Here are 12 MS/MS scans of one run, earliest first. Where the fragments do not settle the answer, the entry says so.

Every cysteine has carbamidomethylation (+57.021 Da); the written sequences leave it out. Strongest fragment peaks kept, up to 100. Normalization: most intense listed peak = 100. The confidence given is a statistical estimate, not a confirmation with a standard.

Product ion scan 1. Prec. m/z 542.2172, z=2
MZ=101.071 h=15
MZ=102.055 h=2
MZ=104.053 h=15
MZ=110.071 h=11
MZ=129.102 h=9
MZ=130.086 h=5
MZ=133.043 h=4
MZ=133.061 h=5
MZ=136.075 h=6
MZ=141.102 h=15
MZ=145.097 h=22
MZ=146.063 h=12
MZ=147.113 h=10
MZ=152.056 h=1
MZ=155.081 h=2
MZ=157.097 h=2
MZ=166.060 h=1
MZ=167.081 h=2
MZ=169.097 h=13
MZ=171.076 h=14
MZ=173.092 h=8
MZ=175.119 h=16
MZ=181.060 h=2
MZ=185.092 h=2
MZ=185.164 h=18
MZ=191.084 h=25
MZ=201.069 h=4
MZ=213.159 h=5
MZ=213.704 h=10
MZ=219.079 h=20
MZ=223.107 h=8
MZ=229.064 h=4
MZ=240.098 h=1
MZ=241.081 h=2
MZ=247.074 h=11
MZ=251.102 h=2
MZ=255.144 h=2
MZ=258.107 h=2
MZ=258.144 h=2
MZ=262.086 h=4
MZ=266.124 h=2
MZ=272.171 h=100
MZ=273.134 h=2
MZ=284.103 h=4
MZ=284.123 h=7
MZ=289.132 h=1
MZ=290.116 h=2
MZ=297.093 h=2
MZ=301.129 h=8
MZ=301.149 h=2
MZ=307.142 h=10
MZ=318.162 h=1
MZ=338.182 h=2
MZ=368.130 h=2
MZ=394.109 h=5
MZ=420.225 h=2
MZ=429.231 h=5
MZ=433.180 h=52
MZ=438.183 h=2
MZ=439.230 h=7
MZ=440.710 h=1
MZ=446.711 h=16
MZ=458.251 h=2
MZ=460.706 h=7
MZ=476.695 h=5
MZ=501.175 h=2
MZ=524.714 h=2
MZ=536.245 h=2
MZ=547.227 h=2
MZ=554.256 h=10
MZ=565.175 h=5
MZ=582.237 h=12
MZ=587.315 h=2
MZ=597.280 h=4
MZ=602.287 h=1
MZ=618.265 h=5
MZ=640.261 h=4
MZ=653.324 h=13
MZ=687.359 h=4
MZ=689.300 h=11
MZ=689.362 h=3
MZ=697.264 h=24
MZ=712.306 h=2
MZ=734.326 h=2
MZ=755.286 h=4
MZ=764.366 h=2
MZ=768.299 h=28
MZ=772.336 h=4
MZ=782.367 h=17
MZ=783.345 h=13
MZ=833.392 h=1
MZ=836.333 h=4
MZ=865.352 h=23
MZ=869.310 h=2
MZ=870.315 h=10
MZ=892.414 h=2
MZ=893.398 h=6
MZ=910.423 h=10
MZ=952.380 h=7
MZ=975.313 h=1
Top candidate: MSPADGSMCK, probability 0.99
Monoisotopic mass: 1082.4195 Da; Backbone bonds with an ion: 8 of 9
Peak annotations: y1 147.11, y2 307.14, y3 438.18, y5 582.24, y6 697.26, y7 768.30, y8 865.35, y8 2+ 433.18, y9 952.38, y9 2+ 476.70, b2 219.08, y1-H2O 129.10, y1-NH3 130.09, y2-H2O 289.13, y2-NH3 290.12, b2-H2O 201.07, a2 191.08, internal PAD 284.12, M immonium 104.05, C(cam) immonium 133.04
Probably co-isolated: TAQEVDTYR (2+, m/z 541.76): b2 173.09, y1 175.12, b3 301.15, y2 338.18, y3 439.23, y4 554.26, y5 653.32, y6 782.37, y7 910.42

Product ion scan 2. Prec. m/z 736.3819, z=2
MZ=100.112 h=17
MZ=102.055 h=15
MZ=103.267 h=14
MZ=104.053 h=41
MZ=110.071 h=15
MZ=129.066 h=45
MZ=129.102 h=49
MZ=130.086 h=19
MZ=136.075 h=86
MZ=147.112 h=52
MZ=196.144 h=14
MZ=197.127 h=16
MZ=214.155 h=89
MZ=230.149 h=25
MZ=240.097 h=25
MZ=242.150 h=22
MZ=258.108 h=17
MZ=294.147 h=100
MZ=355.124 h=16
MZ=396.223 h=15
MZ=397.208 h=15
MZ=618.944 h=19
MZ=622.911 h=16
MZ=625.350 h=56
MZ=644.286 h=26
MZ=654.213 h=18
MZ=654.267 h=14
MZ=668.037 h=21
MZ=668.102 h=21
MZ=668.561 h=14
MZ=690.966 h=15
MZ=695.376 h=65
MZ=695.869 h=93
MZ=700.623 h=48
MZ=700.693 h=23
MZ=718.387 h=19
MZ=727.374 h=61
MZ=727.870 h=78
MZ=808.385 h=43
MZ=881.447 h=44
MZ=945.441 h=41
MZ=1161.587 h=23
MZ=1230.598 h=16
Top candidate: QIATLHAQVTDM(+15.99)K, probability 0.90
Monoisotopic mass: 1470.7501 Da; Backbone bonds with an ion: 5 of 12
Peak annotations: y1 147.11, y2 294.15, y7 808.39, y8 945.44, b2 242.15, y1-H2O 129.10, y1-NH3 130.09, y2-CH4SO 230.15, y8-CH4SO 881.45, b4-H2O 396.22, b4-NH3 397.21, b7-NH3 718.39, b11-NH3 1161.59, a2 214.16, precursor-H2O 2+ 727.37, precursor-NH3 2+ 727.87, M immonium 104.05, H immonium 110.07

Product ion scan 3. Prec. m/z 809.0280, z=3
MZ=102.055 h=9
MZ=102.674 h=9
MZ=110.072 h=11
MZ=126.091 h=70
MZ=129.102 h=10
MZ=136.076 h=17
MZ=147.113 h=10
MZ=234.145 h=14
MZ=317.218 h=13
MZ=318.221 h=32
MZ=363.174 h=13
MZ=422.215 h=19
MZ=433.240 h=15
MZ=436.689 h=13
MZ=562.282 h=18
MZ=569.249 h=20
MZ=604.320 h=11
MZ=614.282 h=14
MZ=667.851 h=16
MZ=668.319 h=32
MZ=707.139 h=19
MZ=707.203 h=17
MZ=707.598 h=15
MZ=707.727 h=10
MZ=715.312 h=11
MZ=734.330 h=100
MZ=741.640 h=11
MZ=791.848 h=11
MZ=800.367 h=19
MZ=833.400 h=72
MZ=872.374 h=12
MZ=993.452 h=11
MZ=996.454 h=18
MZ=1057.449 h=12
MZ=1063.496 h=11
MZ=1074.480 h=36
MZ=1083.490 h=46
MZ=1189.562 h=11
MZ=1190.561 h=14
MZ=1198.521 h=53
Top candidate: HQGVM(+15.99)VGM(+15.99)GQK(+42.01)DSYVGDEAQSK, probability 0.99
Monoisotopic mass: 2424.0686 Da; Backbone bonds with an ion: 15 of 21
Peak annotations: y1 147.11, y2 234.15, y4 433.24, y5 562.28, y7 734.33, y8 833.40, y9 996.45, y10 1083.49, y11 1198.52, b4 422.22, b5 569.25, b6 668.32, b7 2+ 363.17, b8 872.37, b8 2+ 436.69, b10 1057.45, b11 2+ 614.28, b13 2+ 715.31, y1-H2O 129.10, b6-CH4SO 604.32, b10-CH4SO 993.45, E immonium 102.06, H immonium 110.07, K(ac)-NH3 immonium 126.09, Y immonium 136.08

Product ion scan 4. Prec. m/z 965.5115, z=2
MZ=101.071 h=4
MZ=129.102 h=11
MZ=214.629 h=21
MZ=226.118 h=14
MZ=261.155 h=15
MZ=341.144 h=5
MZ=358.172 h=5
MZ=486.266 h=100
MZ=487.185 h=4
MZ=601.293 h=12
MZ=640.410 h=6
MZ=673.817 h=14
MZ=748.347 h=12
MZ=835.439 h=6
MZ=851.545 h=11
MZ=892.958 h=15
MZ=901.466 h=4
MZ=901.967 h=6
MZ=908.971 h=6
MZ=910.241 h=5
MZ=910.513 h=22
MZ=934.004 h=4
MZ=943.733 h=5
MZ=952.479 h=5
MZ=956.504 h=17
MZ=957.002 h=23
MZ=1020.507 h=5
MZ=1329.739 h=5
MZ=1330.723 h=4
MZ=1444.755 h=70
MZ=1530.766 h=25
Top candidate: IPFIRPADQYKDPQNK, probability 0.90
Monoisotopic mass: 1929.0108 Da; Backbone bonds with an ion: 5 of 15
Peak annotations: y2 261.16, y4 486.27, y5 601.29, y8 1020.51, y15 2+ 908.97, b8 910.51, b11 1329.74, b12 1444.76, b14 2+ 835.44, y1-H2O 129.10, precursor-H2O 2+ 956.50, precursor-NH3 2+ 957.00, internal PQ 226.12, internal DPQ 341.14, Q immonium 101.07

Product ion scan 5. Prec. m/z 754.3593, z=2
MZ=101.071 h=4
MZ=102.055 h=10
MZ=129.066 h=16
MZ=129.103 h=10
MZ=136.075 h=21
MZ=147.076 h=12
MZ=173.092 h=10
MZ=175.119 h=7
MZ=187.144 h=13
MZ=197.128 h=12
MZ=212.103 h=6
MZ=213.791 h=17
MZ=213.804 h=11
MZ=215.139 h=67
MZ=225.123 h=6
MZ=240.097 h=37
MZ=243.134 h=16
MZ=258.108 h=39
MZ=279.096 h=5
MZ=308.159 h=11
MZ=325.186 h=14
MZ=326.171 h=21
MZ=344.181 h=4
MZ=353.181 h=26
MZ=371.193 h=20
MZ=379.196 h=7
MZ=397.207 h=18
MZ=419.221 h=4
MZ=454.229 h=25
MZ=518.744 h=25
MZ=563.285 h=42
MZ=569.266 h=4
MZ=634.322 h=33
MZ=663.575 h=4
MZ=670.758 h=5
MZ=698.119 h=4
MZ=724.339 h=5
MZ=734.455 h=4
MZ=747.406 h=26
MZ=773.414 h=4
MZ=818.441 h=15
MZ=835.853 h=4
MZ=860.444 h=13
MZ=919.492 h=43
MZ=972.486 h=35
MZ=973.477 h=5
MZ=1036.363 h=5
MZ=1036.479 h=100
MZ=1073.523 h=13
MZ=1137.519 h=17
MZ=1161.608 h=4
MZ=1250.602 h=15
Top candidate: EQLTPSQLM(+15.99)GMEK, probability 0.50; alternatively EQLTPSQLMGM(+15.99)EK, probability 0.40
These differ only in where the modification sits.
Peak annotations (best match): y6 724.34, y9 1036.48, y9 2+ 518.74, y10 1137.52, y10 2+ 569.27, y11 1250.60, b2 258.11, b3 371.19, y1-H2O 129.10, y9-CH4SO 972.49, y10-CH4SO 1073.52, b2-H2O 240.10, b3-H2O 353.18, b4-H2O 454.23, a1 102.06, Q immonium 101.07

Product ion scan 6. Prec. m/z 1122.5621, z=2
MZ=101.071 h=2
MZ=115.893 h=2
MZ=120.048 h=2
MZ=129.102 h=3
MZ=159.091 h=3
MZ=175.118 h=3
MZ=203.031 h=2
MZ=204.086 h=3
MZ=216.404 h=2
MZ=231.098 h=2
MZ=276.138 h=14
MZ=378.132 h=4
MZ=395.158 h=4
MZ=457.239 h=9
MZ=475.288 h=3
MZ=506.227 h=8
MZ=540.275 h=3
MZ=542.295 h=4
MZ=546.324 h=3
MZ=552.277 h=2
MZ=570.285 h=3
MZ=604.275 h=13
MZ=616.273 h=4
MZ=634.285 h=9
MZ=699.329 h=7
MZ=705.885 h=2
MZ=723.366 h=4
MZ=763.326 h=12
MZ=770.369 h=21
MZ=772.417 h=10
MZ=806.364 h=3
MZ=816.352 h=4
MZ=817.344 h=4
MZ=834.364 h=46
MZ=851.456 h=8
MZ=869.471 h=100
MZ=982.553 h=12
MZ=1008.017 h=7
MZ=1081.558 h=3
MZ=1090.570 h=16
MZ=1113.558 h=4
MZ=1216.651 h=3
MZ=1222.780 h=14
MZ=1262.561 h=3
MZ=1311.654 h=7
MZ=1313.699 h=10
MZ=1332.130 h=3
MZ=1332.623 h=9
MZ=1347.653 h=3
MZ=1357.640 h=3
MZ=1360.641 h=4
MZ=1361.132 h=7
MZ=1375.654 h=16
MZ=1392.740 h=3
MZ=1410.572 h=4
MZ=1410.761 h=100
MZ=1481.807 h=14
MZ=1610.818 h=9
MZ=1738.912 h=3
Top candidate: TEM(+15.99)KQEAPPSFLPPEASQLK, probability 0.99
Monoisotopic mass: 2243.1144 Da; Backbone bonds with an ion: 13 of 19
Peak annotations: y4 475.29, y5 546.32, y7 772.42, y8 869.47, y9 982.55, y11 1216.65, y12 1313.70, y13 1410.76, y13 2+ 705.89, y14 1481.81, y16 1738.91, b2 231.10, b3 378.13, b4 506.23, b5 634.29, b6 763.33, b7 834.36, b11 1262.56, b12 1375.65, y1-H2O 129.10, y8-H2O 851.46, y13-H2O 1392.74, b5-CH4SO 570.29, b5-H2O 616.27, b6-CH4SO 699.33, b7-CH4SO 770.37, b7-H2O 816.35, b7-NH3 817.34, b12-CH4SO 1311.65, b12-H2O 1357.64, a7 806.36, a12 1347.65, precursor-CH4SO 2+ 1090.57, precursor-H2O 2+ 1113.56, internal M(+15.99)K 276.14, internal KQEA 457.24, internal PPSFL 542.30, Q immonium 101.07

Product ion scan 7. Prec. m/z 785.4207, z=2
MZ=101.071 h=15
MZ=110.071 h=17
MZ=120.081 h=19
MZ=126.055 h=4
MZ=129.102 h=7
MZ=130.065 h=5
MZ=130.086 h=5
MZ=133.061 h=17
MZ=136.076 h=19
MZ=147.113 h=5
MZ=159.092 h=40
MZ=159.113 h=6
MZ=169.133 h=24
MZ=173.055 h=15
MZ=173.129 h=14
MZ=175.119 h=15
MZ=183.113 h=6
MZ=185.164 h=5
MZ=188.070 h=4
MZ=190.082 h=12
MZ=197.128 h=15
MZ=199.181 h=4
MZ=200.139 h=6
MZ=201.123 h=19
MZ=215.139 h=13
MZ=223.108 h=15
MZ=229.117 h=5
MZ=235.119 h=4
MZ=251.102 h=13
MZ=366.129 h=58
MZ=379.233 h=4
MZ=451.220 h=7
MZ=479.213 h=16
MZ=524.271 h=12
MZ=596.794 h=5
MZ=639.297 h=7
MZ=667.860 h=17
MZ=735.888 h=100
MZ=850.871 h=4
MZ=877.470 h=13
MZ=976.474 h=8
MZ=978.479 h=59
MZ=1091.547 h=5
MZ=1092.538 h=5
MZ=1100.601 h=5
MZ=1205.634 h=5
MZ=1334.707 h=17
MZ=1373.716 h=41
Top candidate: VPPAINQFTQALDR, probability 0.65; alternatively another sequence or form, probability 0.35
Peak annotations: y1 175.12, y9 1092.54, y10 1205.63, y12 1373.72, y13 2+ 735.89, b2 197.13, a2 169.13, internal PPAI 379.23, Q immonium 101.07, F immonium 120.08

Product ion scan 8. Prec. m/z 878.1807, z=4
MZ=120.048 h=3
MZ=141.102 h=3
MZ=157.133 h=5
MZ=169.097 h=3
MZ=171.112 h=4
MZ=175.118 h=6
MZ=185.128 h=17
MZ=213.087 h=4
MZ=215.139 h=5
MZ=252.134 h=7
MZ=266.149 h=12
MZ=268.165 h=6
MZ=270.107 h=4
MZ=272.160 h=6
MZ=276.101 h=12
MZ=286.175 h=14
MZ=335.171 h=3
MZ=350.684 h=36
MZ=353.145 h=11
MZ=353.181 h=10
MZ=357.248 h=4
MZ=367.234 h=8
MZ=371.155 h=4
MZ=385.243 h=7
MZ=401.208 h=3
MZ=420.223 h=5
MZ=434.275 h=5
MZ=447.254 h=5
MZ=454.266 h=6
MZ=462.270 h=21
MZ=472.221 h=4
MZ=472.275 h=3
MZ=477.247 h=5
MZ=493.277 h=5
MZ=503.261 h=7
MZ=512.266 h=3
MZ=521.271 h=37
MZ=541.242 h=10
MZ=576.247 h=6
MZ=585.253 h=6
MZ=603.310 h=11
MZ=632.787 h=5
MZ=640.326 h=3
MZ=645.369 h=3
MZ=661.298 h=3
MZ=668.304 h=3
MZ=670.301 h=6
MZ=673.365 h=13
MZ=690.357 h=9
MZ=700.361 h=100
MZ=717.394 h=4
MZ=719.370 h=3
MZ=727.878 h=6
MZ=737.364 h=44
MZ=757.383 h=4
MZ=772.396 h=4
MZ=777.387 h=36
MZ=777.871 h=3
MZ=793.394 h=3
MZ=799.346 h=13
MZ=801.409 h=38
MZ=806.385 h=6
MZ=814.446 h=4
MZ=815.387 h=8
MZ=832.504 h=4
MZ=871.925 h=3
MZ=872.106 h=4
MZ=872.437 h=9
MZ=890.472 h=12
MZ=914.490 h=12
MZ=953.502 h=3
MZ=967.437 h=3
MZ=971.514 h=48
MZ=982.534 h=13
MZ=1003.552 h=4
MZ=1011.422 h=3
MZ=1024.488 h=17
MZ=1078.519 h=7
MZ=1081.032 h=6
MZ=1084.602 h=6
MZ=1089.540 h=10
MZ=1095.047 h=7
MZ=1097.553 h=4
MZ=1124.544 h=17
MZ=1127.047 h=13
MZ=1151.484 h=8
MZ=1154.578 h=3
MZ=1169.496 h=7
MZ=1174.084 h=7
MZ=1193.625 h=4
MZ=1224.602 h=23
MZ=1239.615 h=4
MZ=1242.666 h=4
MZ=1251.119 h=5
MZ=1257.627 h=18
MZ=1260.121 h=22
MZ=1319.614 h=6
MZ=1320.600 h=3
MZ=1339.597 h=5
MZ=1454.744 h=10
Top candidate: GAM(+15.99)PPAPVPPGTPAPPGPATM(+15.99)MPDGTLGLTPPTTER, probability 0.70; alternatively GAM(+15.99)PPAPVPPGTPAPPGPATMM(+15.99)PDGTLGLTPPTTER, probability 0.20
These differ only in where the modification sits.
Peak annotations (best match): y1 175.12, y5 603.31, y6 700.36, y6 2+ 350.68, y7 801.41, y7 2+ 401.21, y8 914.49, y9 971.51, y10 1084.60, y12 1242.67, y14 1454.74, y14 2+ 727.88, y15 2+ 793.39, y21 2+ 1078.52, y22 2+ 1127.05, b3 276.10, b6 541.24, b8 737.36, b12 1089.54, b14 1257.63, y9-H2O 953.50, y14-NH3 2+ 719.37, y22-CH4SO 2+ 1095.05, b6-CH4SO 477.25, b8-CH4SO 673.37, b14-CH4SO 1193.63, b14-H2O 1239.62, internal PA-CO 141.10, internal PA 169.10, internal LG 171.11, internal PD 213.09, internal TL 215.14, internal PPG 252.13, internal PPA 266.15, internal APV 268.17, internal PDG 270.11, internal GTL 272.16, internal PPGT 353.18, internal PDGT 371.16, internal TLGL 385.24, internal PAPPG 420.22, internal PPAPV 462.27, internal PPGTPA 521.27

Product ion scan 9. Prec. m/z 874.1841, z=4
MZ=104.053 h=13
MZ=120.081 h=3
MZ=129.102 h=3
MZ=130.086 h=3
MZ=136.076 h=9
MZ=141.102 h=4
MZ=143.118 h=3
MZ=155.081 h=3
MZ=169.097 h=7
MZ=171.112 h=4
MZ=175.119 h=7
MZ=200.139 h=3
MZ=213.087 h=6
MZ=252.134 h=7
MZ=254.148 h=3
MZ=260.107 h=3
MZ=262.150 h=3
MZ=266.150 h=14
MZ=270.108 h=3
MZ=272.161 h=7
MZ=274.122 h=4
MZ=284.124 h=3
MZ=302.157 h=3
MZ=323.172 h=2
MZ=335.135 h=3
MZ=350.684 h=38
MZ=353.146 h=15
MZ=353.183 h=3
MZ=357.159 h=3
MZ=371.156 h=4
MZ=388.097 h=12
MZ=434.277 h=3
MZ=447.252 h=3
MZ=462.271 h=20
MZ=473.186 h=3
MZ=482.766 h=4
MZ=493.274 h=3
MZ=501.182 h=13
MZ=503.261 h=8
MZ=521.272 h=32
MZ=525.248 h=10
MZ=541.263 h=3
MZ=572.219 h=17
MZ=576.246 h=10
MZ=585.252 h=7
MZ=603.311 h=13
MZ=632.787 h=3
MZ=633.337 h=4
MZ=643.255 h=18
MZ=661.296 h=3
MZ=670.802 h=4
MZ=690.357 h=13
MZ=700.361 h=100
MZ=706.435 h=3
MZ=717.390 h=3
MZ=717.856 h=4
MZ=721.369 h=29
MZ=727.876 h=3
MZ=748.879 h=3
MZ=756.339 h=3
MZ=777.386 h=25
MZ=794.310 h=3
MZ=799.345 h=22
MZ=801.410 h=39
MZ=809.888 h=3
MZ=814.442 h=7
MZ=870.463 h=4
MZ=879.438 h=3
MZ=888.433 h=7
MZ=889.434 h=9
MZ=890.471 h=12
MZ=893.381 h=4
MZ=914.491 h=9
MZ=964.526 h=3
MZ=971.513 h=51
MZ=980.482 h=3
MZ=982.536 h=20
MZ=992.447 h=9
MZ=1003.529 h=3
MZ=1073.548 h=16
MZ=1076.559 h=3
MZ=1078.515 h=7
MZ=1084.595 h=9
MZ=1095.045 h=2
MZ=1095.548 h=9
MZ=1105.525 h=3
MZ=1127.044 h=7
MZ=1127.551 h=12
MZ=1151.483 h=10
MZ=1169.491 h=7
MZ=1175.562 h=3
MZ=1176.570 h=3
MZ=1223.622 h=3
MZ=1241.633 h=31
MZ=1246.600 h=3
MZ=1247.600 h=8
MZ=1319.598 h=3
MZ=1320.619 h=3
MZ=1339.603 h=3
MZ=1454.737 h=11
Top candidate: GAMPPAPVPPGTPAPPGPATMM(+15.99)PDGTLGLTPPTTER, probability 0.50; alternatively GAMPPAPVPPGTPAPPGPATM(+15.99)MPDGTLGLTPPTTER, probability 0.40
These differ only in where the modification sits.
Peak annotations (best match): y1 175.12, y5 603.31, y5 2+ 302.16, y6 700.36, y6 2+ 350.68, y7 801.41, y8 914.49, y9 971.51, y10 1084.60, y14 1454.74, y14 2+ 727.88, y21 2+ 1078.52, y22 2+ 1127.04, b3 260.11, b4 357.16, b6 525.25, b8 721.37, b12 1073.55, b14 1241.63, y22-CH4SO 2+ 1095.05, b14-H2O 1223.62, internal PA-CO 141.10, internal LG-CO 143.12, internal PG 155.08, internal PA 169.10, internal LG 171.11, internal PD 213.09, internal PPG 252.13, internal GTL-H2O 254.15, internal PPA 266.15, internal PDG 270.11, internal GTL 272.16, internal APPG 323.17, internal PPGT 353.18, internal PDGT 371.16, internal PPAPV 462.27, internal PPGTPA 521.27, internal PDGTLG 541.26, M immonium 104.05, y22 2+ isotope 1127.55

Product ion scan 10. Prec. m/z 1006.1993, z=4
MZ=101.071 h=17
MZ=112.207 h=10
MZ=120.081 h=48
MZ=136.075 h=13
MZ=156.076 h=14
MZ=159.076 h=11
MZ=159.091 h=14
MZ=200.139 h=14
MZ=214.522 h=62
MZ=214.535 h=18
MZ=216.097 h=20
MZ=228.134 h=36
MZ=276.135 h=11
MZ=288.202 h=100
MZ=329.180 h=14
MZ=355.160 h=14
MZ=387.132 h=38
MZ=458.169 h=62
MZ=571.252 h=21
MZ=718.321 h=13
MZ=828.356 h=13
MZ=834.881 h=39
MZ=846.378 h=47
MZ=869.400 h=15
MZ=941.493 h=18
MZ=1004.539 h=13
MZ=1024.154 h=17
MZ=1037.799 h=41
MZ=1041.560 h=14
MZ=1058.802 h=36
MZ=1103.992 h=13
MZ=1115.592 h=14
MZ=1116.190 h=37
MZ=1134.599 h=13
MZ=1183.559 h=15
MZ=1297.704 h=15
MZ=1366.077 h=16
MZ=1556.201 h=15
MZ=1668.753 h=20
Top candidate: CPEALFQPSFLGM(+15.99)ESCGIHETTFNSIM(+15.99)KCDVDIR, probability 0.60; alternatively another sequence or form, probability 0.40
Peak annotations: y2 288.20, b3 387.13, b4 458.17, b5 571.25, b6 718.32, b7 846.38, Q immonium 101.07, F immonium 120.08

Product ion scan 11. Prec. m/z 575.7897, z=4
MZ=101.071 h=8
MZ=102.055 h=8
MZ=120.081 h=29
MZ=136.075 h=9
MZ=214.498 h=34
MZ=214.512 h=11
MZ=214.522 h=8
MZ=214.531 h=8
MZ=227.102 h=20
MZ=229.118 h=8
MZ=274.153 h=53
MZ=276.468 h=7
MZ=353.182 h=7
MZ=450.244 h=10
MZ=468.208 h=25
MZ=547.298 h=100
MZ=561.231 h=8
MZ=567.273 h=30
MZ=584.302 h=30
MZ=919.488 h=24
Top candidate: QLENVLDDLDPESATLPAGFR, probability 0.60; alternatively another sequence or form, probability 0.40
Peak annotations: y4 450.24, y5 547.30, y5 2+ 274.15, y9 919.49, b5 584.30, b3-H2O 353.18, b4-NH3 468.21, b5-NH3 567.27, a1 101.07, internal PE 227.10, internal LD 229.12, E immonium 102.06, F immonium 120.08

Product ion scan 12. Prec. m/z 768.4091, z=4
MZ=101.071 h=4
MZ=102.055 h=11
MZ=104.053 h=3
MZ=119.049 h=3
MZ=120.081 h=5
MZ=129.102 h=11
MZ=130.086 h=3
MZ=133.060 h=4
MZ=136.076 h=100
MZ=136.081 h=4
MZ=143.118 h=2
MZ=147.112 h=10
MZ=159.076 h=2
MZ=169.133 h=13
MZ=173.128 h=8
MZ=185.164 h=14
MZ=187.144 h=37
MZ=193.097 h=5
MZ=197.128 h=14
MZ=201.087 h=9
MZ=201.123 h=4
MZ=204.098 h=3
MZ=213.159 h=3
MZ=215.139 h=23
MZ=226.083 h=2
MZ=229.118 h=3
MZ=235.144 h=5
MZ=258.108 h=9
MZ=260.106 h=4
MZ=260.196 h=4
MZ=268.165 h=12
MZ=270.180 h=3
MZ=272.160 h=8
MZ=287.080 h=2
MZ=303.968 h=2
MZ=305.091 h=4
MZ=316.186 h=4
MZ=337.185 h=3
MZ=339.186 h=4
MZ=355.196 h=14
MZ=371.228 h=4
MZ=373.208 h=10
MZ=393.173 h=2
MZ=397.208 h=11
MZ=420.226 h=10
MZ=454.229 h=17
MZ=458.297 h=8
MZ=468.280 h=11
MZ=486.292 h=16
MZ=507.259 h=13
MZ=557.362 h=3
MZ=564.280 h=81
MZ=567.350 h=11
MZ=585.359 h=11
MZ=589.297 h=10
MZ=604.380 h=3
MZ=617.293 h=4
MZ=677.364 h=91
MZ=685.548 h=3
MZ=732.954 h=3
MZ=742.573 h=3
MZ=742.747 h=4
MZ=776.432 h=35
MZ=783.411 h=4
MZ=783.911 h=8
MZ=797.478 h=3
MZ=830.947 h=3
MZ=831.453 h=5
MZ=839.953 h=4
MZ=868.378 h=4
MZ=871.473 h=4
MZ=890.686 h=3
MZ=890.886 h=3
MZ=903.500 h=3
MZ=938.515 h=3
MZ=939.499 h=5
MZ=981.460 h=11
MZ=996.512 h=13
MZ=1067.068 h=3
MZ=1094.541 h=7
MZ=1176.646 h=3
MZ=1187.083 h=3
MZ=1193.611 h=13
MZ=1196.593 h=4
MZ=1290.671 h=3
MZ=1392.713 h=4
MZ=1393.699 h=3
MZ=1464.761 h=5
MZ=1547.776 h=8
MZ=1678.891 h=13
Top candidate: TLTGIVIDSGDGVTHVIPVAEGYVIGSCIK, probability 0.99
Monoisotopic mass: 3069.6056 Da; Backbone bonds with an ion: 19 of 29
Peak annotations: y1 147.11, y2 260.20, y3 420.23, y4 507.26, y5 564.28, y6 677.36, y6 2+ 339.19, y7 776.43, y8 939.50, y9 996.51, y11 1196.59, y13 1392.71, y16 2+ 871.47, y23 2+ 1187.08, b2 215.14, b3 316.19, b4 373.21, b5 486.29, b6 585.36, b16 2+ 783.41, b17 1678.89, b17 2+ 839.95, y1-H2O 129.10, y1-NH3 130.09, b2-H2O 197.13, b4-H2O 355.20, b5-H2O 468.28, b6-H2O 567.35, b17-H2O 2+ 830.95, a2 187.14, a5 458.30, a6 557.36, internal TG 159.08, internal VT-CO 173.13, internal IV-CO 185.16, internal AE 201.09, internal VT 201.12, internal IV 213.16, internal ID 229.12, internal AEG 258.11, internal PVA 268.17, internal GIV 270.18, internal LTG 272.16, internal GSC-H2O 287.08, internal GSC 305.09, internal TGIV 371.23, internal PVAE 397.21, internal PVAEG 454.23, internal PVAEGY 617.29, E immonium 102.06, Y immonium 136.08, b17-H2O 2+ isotope 831.45

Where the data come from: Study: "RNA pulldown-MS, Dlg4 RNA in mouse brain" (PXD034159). The sample under study is from Mus musculus. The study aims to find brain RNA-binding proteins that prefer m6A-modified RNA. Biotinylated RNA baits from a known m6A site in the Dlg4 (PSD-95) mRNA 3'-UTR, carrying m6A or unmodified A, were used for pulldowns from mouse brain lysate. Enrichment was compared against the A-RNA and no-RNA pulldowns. Sample details: material: brain lysate; extract: RNA pulldown eluate (biotin elution). Enzyme: trypsin. MS used: Q Exactive HF.